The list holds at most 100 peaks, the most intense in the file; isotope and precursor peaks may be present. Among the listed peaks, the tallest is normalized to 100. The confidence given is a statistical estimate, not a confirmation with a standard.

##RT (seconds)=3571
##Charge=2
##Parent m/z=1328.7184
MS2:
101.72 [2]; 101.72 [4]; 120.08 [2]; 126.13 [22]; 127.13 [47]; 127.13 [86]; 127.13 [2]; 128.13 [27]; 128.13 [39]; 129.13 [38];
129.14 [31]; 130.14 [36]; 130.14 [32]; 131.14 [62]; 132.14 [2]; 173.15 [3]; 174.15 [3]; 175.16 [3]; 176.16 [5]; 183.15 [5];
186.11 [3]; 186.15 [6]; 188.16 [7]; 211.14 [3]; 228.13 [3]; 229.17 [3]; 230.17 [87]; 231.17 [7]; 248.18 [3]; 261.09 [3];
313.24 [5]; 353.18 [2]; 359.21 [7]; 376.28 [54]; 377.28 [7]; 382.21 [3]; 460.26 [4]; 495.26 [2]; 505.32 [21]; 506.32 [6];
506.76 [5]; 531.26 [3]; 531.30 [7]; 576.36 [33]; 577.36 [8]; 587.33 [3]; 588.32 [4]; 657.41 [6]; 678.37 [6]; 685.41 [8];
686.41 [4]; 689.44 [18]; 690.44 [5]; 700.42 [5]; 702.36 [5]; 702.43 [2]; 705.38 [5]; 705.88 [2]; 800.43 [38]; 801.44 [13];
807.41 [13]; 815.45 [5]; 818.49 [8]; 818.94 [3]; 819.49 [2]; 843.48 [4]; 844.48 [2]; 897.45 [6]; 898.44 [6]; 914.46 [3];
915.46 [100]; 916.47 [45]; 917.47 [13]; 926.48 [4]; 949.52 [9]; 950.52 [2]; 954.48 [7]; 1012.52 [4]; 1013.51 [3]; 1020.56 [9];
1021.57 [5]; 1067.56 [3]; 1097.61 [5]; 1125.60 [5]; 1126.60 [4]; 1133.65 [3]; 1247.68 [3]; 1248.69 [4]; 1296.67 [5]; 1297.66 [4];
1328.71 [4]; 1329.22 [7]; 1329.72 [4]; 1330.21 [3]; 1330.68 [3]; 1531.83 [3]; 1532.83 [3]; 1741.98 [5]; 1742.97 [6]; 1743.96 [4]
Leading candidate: (+229.16)-LNK(+100.02)DDPIGNINLAMEIAEK(+229.16), fairly high
Modified residues: a TMT 6/10/11-plex tag on the N-terminus, succinylation on K3 and a TMT 6/10/11-plex tag on K19
Molecular formula: C110[13C]8H196N26[15N]2O38S
Calculated monoisotopic mass: 2655.4195 Da
Precursor error: +1.0 ppm
Bonds covered: 15 of 18
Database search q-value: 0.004
Species: Mus musculus
Annotation: 376.28 = y1 +K(+229.16); 505.32 = y2 +E; 576.36 = y3 +A; 689.44 = y4 +I; 818.49 = y5 +E; 949.52 = y6 +M; 1020.56 = y7 +A; 1133.65 = y8 +L; 1247.68 = y9 +N; 1531.83 = y12 +GNI; 1741.98 = y14 +PI; 685.41 = b3 +(+229.16)-LNK(+100.02); 800.43 = b4 +D; 915.46 = b5 +D; 1012.52 = b6 +P; 1125.60 = b7 +I; 1296.67 = b9 +GN; 705.38 = b10++ +I; 818.94 = b12++ +NL; 897.45 = b5-H2O; 898.44 = b5-NH3; 1067.56 = b17-H2O++; 657.41 = a3; 1097.61 = a7; 1328.71 = precursor++; 183.15 = internal PI-CO; 211.14 = internal PI; 228.13 = internal NI; 261.09 = internal ME; 382.21 = internal PIGN; 230.17 = cleaved tag; 126.13 = tag reporter; 127.13 = tag reporter; 127.13 = tag reporter; 127.13 = tag reporter; 128.13 = tag reporter; 128.13 = tag reporter; 129.13 = tag reporter; 129.14 = tag reporter; 130.14 = tag reporter; 130.14 = tag reporter; 131.14 = tag reporter; 132.14 = tag reporter 13C; 231.17 = cleaved tag 13C; 377.28 = y1 13C; 506.32 = y2 13C; 577.36 = y3 13C; 686.41 = b3 13C; 690.44 = y4 13C; 705.88 = b10++ 13C; 801.44 = b4 13C; 819.49 = y5 13C; 916.47 = b5 13C; 917.47 = b5 13C2; 1013.51 = b6 13C; 1021.57 = y7 13C; 1126.60 = b7 13C; 1297.66 = b9 13C; 1329.22 = precursor++ 13C; 1329.72 = precursor++ 13C2; 1330.21 = precursor++ 13C3; 1532.83 = y12 13C

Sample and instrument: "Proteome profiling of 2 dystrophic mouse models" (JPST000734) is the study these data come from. The sample originates from Mus musculus. Sample conditions: strain: C57BL/6 background; material: tibialis anterior muscle; health: mixed: healthy and Duchenne muscular dystrophy models; time: 80 weeks of age; multiplexed genotypes: wild type, mdx, mdx52 (3 mice each); fraction: IEF fraction 09. For digestion, trypsin was used. Which instrument and fragmentation? Q Exactive and HCD.